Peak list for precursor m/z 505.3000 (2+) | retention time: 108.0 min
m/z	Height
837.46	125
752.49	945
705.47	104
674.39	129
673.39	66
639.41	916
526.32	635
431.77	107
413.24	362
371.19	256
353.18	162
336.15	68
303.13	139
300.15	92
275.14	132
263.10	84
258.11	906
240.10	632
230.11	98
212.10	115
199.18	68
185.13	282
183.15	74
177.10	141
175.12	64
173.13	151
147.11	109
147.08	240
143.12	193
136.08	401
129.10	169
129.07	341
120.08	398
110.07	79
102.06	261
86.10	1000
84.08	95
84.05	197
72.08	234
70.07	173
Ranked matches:
  QELIIDLR(+10.01) 0.70
  another sequence or form 0.30
Measured neutral mass: 1008.585 Da
Ions assigned: 86.10 = imm L/I | 752.49 = y(6) | 639.41 = y(5) | 258.11 = b(2) | 526.32 = y(4) | 240.10 = b(2)-H2O | 413.24 = y(3) | 185.13 = y(1) | 102.06 = imm E | 371.19 = b(3) | 84.05 = imm E-H2O | 353.18 = b(3)-H2O | 230.11 = a(2)

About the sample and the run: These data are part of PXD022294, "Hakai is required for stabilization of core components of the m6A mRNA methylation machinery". Organism: Drosophila melanogaster. The peptides result from digestion with trypsin. Mass spectrometer: Q Exactive Plus. Fragmentation method: HCD.